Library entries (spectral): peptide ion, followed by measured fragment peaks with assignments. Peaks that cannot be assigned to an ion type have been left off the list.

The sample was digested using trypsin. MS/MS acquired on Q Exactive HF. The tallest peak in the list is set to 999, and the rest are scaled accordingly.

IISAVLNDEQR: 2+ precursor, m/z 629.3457
1031.5087;999 = y9+|199.1797;666 = a2+
774.3712;419 = y6+|227.1744;273 = b2+
661.2869;207 = y5+|873.4359;165 = y7+
175.1182;144 = y1+|944.4764;98 = y8+
371.2271;93 = int. ISAV|432.2181;82 = y3+
367.2324;80 = b4-H2O+|201.1227;78 = int. IS
258.1437;78 = int. SAV|303.1768;68 = y2+
296.1950;43 = b3-H2O+|547.2441;22 = y4+
314.2063;19 = b3+
Confidence: confident, 99%

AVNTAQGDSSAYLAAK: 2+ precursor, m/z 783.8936
982.4809;999 = y10+|1110.5363;673 = y11+
1181.5737;415 = y12+|1093.5171;410 = y11-NH3+
216.0965;370 = int. NT|143.1174;318 = a2+
171.1120;302 = b2+|439.2287;262 = b5-H2O+
285.1542;246 = b3+|402.2696;185 = y4+
289.1858;151 = y3+|368.1905;143 = b4-H2O+
386.2011;128 = b4+|218.1488;64 = y2+
810.4370;59 = y8+|1282.6156;56 = y13+
Confidence: confident, 99%

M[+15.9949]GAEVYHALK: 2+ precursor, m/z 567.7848
147.1121;999 = y1+|205.0631;980 = b2+
859.4662;914 = y7+|631.3530;809 = y5+
276.0993;700 = b3+|331.2328;438 = y3+
730.4241;438 = y6+|260.1955;378 = y2+
468.2904;269 = y4+|987.5286;246 = y9+
930.4953;117 = y8+
Confidence: confident, 99%